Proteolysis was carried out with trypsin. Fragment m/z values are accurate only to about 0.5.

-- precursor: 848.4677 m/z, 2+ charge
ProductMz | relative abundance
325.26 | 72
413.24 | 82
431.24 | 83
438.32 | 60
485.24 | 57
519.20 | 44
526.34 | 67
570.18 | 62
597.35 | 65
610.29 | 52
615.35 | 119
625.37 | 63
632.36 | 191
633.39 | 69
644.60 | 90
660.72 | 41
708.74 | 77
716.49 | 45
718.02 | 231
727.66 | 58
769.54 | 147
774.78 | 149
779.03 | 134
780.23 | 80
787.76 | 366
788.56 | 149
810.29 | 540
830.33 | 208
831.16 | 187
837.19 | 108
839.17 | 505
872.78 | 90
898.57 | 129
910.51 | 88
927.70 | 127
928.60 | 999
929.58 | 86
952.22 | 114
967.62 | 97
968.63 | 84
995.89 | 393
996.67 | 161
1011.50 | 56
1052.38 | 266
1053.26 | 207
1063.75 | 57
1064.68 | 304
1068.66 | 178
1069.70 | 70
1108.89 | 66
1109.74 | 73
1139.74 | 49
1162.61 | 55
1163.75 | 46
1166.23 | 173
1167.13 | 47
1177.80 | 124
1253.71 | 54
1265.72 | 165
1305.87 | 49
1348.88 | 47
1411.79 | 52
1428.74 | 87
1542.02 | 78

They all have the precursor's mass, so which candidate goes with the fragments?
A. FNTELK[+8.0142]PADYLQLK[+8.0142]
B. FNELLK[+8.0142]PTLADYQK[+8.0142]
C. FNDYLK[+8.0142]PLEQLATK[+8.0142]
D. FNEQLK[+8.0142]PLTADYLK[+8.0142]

FNEQLK[+8.0142]PLTADYLK[+8.0142], listed as D.

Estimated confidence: almost certain
Labelled peaks:
y3-H2O	413.24
y3	431.24
b4	519.20
b5-NH3	615.35
b5	632.36
b5 iso1	633.39
y11-H2O++	644.60
y12++	718.02
prec-H2O++	839.17
y8-H2O	910.51
y8	928.60
y8 iso1	929.58
y9	1064.68
y10	1177.80
b11	1265.72
y11	1305.87
b12-NH3	1411.79
b12	1428.74
b13	1542.02